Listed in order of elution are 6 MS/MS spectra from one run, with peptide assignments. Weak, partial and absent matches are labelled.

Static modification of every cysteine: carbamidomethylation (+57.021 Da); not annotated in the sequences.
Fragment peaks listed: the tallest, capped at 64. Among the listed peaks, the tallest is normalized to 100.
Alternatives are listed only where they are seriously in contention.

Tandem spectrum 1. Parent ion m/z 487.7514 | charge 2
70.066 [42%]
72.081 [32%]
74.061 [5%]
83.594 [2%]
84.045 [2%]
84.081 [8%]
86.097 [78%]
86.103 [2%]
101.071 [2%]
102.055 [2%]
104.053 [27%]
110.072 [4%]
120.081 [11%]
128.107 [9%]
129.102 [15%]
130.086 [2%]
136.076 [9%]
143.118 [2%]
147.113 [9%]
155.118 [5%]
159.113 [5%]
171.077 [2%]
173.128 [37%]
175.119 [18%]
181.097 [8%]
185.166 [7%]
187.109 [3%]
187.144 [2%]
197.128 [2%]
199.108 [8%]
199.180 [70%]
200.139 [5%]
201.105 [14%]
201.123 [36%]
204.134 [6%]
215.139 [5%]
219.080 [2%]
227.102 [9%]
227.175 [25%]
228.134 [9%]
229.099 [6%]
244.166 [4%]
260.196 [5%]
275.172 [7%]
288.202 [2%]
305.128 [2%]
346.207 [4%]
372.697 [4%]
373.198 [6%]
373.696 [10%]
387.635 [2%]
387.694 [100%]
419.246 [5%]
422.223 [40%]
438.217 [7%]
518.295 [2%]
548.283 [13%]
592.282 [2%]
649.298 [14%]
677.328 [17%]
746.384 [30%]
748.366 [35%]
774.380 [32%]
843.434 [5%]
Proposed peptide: VTPEEMLR
Est. probability: 0.98
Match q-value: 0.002 | Species: Psylliodes chrysocephalus | Order not shown by the fragments: none
Explained peaks:
m/z 70.066: immonium P
m/z 72.081: immonium V
m/z 74.061: immonium T
m/z 84.045: immonium E-H2O
m/z 86.097: immonium L/I
m/z 102.055: immonium E
m/z 104.053: immonium M
m/z 173.128: a2
m/z 175.119: y1
m/z 181.097: int TP-H2O
m/z 199.108: int TP
m/z 201.123: b2
m/z 227.102: int PE
m/z 288.202: y2
m/z 387.694: y6++
m/z 419.246: y3
m/z 438.217: y7++
m/z 548.283: y4
m/z 677.328: y5
m/z 774.380: y6

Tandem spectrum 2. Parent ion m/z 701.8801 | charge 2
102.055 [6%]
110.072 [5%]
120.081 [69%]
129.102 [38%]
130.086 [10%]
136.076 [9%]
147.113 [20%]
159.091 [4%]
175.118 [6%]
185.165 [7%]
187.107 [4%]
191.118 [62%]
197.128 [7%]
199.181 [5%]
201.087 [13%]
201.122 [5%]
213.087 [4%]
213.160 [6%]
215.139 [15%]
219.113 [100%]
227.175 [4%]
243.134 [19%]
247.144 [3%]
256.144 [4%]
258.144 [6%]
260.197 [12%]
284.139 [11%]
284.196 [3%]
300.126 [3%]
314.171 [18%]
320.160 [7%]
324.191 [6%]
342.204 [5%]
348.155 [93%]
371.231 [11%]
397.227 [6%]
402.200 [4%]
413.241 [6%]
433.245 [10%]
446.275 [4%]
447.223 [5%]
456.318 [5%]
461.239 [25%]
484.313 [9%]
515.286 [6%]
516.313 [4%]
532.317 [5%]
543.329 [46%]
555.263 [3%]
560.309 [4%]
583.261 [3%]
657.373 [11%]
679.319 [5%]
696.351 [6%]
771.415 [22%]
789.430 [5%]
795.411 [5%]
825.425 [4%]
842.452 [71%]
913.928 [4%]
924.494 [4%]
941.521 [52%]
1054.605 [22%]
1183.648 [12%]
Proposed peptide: no reliable match

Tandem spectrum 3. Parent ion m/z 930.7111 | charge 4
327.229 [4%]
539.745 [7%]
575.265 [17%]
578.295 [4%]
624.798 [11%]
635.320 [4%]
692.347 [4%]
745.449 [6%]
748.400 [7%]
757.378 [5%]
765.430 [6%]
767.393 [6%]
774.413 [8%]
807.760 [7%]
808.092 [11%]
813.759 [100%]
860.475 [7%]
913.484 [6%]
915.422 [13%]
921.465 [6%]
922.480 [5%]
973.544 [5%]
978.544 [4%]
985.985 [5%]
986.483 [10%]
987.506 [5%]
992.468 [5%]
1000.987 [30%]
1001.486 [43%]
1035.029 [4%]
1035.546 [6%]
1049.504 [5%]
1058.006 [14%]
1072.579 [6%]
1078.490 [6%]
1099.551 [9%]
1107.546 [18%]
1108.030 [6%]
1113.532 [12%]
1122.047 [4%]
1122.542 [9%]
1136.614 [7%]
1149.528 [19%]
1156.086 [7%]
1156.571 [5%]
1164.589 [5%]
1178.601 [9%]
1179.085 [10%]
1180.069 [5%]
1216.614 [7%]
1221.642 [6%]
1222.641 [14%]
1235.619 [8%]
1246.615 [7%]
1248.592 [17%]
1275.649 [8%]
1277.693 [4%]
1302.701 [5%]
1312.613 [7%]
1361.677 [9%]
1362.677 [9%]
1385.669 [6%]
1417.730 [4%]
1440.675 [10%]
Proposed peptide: not identified

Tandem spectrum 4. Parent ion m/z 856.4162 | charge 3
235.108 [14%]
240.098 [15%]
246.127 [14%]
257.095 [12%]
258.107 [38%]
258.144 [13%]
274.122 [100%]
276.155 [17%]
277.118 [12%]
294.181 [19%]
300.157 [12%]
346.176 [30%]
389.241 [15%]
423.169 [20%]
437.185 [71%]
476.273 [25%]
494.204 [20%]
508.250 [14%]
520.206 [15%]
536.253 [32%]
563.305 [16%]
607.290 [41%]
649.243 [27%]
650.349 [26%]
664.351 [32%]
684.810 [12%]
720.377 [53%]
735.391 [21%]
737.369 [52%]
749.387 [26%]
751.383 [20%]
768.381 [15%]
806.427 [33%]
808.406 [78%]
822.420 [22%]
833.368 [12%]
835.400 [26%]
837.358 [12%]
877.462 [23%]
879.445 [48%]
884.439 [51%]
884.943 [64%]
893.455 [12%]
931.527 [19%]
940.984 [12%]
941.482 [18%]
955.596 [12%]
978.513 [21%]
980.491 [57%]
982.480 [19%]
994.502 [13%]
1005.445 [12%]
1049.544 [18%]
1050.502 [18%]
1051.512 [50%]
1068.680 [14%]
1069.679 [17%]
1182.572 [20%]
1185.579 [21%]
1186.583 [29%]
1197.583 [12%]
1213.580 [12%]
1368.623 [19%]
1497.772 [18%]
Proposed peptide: no reliable match

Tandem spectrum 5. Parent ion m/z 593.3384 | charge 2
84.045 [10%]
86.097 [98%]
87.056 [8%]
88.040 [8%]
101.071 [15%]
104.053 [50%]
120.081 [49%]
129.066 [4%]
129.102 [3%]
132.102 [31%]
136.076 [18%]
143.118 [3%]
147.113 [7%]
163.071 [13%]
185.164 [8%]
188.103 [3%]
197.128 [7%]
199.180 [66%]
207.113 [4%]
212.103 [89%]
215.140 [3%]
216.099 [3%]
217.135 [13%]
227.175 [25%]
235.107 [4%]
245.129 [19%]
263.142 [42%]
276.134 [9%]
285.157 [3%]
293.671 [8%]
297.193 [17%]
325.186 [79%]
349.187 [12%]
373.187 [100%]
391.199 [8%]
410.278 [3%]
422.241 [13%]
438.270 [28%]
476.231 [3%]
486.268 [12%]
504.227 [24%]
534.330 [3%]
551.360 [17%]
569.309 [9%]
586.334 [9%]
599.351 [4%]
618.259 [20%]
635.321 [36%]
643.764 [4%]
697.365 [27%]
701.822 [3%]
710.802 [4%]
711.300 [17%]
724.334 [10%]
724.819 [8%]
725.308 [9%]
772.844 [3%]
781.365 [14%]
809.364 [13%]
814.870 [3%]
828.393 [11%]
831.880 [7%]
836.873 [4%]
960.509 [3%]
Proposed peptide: none found

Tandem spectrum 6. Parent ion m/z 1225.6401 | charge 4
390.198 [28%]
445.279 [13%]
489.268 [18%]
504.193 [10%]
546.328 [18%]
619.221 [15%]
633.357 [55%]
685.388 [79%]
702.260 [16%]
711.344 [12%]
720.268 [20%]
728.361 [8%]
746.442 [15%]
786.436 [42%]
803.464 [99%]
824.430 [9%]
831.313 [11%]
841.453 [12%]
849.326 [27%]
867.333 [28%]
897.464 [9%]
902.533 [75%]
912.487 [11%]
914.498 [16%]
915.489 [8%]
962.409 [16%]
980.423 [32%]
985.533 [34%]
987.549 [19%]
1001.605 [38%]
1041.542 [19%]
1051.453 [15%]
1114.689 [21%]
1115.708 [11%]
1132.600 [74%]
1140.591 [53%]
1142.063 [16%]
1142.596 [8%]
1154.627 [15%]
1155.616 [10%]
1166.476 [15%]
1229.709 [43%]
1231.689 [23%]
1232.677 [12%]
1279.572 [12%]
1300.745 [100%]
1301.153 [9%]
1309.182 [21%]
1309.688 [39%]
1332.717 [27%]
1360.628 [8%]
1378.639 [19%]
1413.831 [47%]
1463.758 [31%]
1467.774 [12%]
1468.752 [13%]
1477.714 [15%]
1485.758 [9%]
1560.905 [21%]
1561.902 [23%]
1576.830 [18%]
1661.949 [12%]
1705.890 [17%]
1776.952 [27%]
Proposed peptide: unidentified

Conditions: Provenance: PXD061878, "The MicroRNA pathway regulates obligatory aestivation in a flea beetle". The origin of the sample is Psylliodes chrysocephalus. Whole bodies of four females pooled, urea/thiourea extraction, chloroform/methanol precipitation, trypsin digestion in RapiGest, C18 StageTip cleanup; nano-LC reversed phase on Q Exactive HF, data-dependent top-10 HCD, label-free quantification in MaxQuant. Recorded for this sample: material: whole body, adult females (pool of 4). Enzyme: trypsin. Ion dissociation was performed by HCD.